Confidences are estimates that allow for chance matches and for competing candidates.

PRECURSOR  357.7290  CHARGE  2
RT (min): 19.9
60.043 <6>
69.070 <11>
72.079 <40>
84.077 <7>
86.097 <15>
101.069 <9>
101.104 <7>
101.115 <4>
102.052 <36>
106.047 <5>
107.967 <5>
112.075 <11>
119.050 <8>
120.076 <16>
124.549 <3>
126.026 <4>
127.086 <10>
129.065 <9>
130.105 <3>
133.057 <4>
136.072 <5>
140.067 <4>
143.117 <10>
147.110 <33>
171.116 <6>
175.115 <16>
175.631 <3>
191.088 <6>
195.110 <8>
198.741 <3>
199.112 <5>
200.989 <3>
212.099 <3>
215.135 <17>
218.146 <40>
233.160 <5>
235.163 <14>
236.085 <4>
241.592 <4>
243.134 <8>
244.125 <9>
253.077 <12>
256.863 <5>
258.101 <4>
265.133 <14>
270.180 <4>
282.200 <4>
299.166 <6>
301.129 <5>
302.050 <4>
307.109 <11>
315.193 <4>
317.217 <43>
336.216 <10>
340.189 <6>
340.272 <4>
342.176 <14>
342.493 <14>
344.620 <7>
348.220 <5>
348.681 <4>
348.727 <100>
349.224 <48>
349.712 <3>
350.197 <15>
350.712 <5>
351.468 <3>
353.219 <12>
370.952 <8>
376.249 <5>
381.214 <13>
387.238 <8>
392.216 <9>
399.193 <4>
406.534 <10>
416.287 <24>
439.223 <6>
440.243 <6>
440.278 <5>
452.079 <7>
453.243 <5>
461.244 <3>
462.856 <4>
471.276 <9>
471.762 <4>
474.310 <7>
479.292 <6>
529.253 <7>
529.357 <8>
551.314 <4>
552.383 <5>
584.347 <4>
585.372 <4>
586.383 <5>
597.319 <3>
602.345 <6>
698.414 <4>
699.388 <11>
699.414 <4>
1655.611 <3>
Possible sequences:
1) QGIVVAK: 90%
Formula: C32H59N9O9
Theoretical neutral mass: 713.4436 Da
Precursor mass error: -0.2 ppm
Bond coverage: 6 of 6
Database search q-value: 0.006
What each peak is:
317.217: y3
72.079: immonium V
218.146: y2
147.110: y1
86.097: immonium L/I
101.069: a1
529.357: y5
101.104: immonium K
479.292: b5-H2O
299.166: b3
586.383: y6
551.314: b6-NH3

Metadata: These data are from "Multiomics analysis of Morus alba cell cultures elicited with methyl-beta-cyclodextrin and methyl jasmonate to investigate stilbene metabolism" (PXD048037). The analysed material came from Morus alba. Peptides were produced with trypsin as the protease. Mass spectrometer 6550 iFunnel Q-TOF LC/MS, fragmentation CID.